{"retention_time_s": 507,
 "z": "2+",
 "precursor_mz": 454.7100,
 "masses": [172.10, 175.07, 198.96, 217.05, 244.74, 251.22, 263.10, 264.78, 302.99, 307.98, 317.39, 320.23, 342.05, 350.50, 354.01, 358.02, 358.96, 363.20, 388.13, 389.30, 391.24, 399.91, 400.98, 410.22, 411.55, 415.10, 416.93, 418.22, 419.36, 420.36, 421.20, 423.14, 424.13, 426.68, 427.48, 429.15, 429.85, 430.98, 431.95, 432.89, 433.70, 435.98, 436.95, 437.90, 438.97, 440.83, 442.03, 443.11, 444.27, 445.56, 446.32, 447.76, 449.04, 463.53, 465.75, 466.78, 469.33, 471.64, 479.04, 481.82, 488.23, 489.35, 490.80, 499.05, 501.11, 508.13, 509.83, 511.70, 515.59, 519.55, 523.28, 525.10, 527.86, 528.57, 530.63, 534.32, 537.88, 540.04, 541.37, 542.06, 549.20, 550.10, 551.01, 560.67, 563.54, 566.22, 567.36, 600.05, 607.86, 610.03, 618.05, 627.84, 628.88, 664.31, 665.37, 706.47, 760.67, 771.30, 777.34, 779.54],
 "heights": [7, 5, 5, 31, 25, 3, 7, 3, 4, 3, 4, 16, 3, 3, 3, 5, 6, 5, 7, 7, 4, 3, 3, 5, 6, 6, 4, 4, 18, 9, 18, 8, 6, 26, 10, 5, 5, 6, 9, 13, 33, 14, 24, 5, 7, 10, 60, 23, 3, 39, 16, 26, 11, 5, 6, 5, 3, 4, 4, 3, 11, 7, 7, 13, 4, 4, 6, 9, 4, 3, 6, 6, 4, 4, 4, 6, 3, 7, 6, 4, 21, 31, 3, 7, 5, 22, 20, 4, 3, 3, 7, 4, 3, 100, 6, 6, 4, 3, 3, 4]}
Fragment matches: y1 = 175.07, y4 = 550.10, y5 = 664.31, y6 = 777.34, b3-NH3 = 342.05, b4-NH3 = 429.15, a2 = 217.05, parent-H2O++ = 445.56, y4 iso1 = 551.01, y5 iso1 = 665.37
Sequence: MINSC[Carbamidomethyl]QR 0.99
Mods: carbamidomethylation on C5 | Share of listed intensity explained: 23% | Cleavages seen: 4 of 6 | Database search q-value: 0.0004 | Source protein: Branched-chain-amino-acid aminotransferase (C8U37_1301, A0A2T5I8S7) | Species: Trichococcus patagoniensis | Order taken from the database: S4-Q6

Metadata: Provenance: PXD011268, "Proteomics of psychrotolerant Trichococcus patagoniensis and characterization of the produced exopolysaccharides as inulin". The sample was prepared from Trichococcus patagoniensis. Recorded for this sample: strain: DSM 18806T; material: cells; treatment: growth at 0 °C; extract: French press lysate, in-gel tryptic digest; fraction: gel slice c. Digestion of the proteins employed trypsin. The fragmentation method was CID, and the measurements were made on LTQ Orbitrap. Low-resolution MS/MS; allow 0.5 m/z on fragment masses.